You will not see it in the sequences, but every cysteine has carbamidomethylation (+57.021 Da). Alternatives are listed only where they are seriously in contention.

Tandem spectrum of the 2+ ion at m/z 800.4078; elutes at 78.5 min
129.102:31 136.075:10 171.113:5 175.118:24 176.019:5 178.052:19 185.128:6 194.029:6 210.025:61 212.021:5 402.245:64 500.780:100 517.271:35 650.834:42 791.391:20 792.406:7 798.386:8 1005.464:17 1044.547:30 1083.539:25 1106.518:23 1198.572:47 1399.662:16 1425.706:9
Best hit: ALDNADIRVDDLNR (confidence 0.90)
Molecular formula: C65H110N22O25
Calculated mass: 1598.8012 Da
Precursor error: -0.1 ppm
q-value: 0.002
Source protein: Outer membrane protein assembly factor BamC (PA1011, Q9I4W2)
Location: 278-291
Annotated peaks: y1 at 175.118, y3 at 402.245, y4 at 517.271, y8(2+) at 500.780, y11(2+) at 650.834, b2 at 185.128, b10 at 1083.539, b11 at 1198.572, b13 at 1425.706, precursor-H2O(2+) at 791.391

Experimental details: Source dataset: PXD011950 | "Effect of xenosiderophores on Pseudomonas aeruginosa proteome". Organism: Pseudomonas aeruginosa PAO1. The sample: strain: PAO1; material: cell lysate; medium: iron-starvation medium. Digestion: trypsin. Instrument used: Q Exactive.